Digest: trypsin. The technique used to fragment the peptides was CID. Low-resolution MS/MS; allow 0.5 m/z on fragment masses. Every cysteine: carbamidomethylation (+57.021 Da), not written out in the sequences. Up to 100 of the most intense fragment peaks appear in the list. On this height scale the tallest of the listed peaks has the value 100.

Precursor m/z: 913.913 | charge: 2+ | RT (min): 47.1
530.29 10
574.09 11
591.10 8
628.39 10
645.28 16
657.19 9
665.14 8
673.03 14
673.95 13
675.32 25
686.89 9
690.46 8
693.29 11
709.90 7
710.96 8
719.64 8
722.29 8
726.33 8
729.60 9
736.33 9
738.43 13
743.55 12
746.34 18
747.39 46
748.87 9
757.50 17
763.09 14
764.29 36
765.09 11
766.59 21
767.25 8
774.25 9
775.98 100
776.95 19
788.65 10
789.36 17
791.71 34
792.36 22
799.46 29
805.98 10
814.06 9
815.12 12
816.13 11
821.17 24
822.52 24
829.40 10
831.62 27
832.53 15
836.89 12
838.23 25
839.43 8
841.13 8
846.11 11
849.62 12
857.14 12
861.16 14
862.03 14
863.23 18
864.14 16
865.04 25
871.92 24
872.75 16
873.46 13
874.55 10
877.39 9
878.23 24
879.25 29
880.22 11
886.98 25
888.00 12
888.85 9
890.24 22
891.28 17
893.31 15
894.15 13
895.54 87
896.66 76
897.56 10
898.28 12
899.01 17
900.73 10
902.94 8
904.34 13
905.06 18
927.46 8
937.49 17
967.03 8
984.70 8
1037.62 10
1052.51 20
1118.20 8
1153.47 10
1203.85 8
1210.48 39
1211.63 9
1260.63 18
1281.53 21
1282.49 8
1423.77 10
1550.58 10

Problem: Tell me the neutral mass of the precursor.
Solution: Neutral mass = 2 × (m/z − 1.00728) = 1825.811 Da.

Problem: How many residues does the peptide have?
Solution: It contains 16 residues.

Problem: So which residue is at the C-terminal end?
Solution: R, arginine.

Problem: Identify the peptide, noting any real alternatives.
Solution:
1. IYGPDAGTDYEDNQLR	0.99

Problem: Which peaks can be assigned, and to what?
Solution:
y4: 530.29
y5: 645.28
y6: 774.25
y7: 937.49
y8: 1052.51
y9: 1153.47
y10: 1210.48
y11: 1281.53
y13²⁺: 747.39
y14: 1550.58
y14²⁺: 775.98
b9: 890.24
prec-H2O²⁺: 905.06
y10 iso1: 1211.63
y11 iso1: 1282.49